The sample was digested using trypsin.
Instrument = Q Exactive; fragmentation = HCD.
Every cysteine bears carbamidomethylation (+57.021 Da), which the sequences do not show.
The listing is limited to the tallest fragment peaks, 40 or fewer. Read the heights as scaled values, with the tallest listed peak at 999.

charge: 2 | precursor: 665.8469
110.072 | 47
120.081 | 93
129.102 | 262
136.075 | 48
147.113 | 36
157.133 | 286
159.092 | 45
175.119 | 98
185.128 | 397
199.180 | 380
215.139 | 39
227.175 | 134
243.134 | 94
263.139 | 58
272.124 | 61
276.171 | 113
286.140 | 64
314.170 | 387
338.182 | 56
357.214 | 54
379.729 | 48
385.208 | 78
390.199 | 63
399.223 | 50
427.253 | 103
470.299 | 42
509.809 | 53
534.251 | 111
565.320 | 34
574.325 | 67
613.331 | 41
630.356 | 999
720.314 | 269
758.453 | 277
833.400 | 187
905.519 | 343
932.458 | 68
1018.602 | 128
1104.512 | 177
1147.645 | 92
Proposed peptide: LLGDVLGEGSNEK (99%)
Theoretical neutral mass: 1329.6776 Da | Intensity explained: 32% | Bond coverage: 7 of 12 | Stretches of unproven order: G3-D4, G7-E8, G9-S10, N11-E12
What each peak is: 129.102: y1-H2O, 147.113: y1, 199.180: a2, 227.175: b2, 272.124: int(GDV), 286.140: int(LGD), 385.208: int(LGDV), 390.199: y3, 399.223: b4, 534.251: y5, 720.314: y7, 833.400: y8, 932.458: y9, 1104.512: y11